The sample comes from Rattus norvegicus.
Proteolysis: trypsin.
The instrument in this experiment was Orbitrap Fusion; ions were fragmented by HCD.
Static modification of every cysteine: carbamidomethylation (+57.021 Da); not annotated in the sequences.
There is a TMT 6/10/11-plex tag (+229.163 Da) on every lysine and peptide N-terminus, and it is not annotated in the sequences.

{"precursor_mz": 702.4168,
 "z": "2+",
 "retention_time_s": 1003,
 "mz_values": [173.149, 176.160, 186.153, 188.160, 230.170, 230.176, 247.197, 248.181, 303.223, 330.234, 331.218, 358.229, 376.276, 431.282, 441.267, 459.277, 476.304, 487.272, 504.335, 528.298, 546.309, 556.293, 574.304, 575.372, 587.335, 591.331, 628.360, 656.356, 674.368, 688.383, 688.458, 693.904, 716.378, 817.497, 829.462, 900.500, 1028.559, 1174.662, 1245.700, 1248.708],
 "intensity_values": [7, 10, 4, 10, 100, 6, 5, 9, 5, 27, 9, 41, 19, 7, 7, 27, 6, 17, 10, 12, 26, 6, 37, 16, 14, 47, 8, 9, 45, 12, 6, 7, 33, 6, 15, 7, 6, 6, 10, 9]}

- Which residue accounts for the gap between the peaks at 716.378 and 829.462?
  Subtraction gives 113.084, which matches the residue mass of leucine or isoleucine (L/I) (113.084).

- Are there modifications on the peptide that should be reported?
  No.

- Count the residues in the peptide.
  Length: 8 residues.

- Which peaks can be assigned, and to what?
  230.170 = tag ion; 303.223 = a1; 331.218 = b1; 376.276 = y1; 431.282 = a2; 441.267 = b2-18; 459.277 = b2; 504.335 = y2; 575.372 = y3; 587.335 = b3; 688.383 = a4; 688.458 = y4; 693.904 = precursor-17^2+; 716.378 = b4; 817.497 = y5; 829.462 = b5; 900.500 = b6; 1028.559 = b7

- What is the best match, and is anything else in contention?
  {"TQQEIAQK": "high, 99%"}

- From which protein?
  Uncharacterized protein C8orf76 homolog (Q5BK24), residues 286 to 293; number of other genes with the same peptide: 2.

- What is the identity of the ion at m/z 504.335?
  The annotation at m/z 504.335 is y2, which stands for the last 2 residues (QK), charge 1+.

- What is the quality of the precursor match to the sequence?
  Expected m/z 702.4166; deviation +0.3 ppm.

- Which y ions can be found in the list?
  y1, y2, y3, y4 and y5.